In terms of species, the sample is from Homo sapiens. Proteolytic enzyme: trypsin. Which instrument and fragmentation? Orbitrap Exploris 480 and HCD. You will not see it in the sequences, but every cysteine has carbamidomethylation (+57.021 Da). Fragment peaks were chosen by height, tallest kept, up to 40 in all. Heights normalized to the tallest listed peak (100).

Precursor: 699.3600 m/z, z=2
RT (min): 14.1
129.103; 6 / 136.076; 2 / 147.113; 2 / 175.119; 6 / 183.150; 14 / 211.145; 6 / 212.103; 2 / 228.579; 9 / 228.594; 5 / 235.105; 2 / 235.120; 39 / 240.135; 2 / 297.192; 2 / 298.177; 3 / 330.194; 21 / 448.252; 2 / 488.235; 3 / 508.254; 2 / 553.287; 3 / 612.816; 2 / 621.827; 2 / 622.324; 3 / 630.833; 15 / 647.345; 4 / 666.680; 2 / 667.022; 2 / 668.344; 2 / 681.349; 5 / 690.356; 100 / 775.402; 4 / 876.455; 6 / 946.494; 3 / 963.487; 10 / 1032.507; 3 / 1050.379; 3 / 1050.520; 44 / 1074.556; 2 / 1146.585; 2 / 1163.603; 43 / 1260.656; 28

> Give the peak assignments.
175.119: y(1)
183.150: internal-PL-CO
211.145: internal-PL
235.120: b(2)
298.177: internal-PLS
330.194: b(3)-H2O
448.252: y(4)
621.827: y(12)-H2O++
622.324: y(12)-NH3++
630.833: y(12)++
647.345: y(6)
690.356: p-H2O++
775.402: y(7)
876.455: y(8)
963.487: y(9)
1032.507: y(10)-H2O
1050.520: y(10)
1146.585: y(11)-NH3
1163.603: y(11)
1260.656: y(12)

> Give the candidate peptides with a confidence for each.
1. HPLSSTQAQTATR	high, 99%

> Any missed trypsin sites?
No missed cleavages.

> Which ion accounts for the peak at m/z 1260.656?
m/z 1260.656 is identified as y(12), representing the last 12 residues (PLSSTQAQTATR), charge 1+.

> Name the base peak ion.
The ion at m/z 690.356 is p-H2O++, corresponding to the whole peptide after loss of water.

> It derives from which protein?
Interleukin-1 receptor-associated kinase 1-binding protein 1 (IRAK1BP1, Q5VVH5), residues 39 to 51.